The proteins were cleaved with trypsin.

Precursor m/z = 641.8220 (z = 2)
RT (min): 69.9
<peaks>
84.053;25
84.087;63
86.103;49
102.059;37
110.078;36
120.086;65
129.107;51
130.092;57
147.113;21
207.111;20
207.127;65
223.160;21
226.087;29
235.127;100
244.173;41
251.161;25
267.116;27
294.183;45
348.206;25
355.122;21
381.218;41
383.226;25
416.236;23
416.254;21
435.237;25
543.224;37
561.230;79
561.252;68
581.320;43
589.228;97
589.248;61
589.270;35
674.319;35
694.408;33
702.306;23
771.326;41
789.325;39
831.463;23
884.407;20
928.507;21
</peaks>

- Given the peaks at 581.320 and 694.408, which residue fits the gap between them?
  Gap of 113.088 observed, consistent with residue mass 113.084 for leucine or isoleucine (L/I).

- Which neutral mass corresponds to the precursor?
  Mass (neutral) 1281.629 Da, computed as (m/z − 1.00728) × 2.

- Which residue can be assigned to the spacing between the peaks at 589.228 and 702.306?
  Observed 113.078, residue mass 113.084, matched to leucine or isoleucine (L/I).

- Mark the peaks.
  147.113 y1
226.087 b2
294.183 y2
355.122 b3
381.218 y3
416.236 y7++
435.237 internal PHLS
561.230 a5
581.320 y5
589.228 b5
674.319 a6
694.408 y6
702.306 b6
771.326 b7-H2O
789.325 b7
831.463 y7
884.407 b8-H2O
928.507 y8

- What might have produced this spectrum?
    (-17.03)-QNEPHLSLSFK | 99%

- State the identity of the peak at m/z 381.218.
  Assignment for m/z 381.218: y3, i.e. the last 3 residues (SFK), charge 1+.

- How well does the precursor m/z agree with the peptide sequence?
  The calculated value is m/z 641.8250, and the resulting error is -4.6 ppm.

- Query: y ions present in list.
  y1, y2, y3, y5, y6, y7 and y8.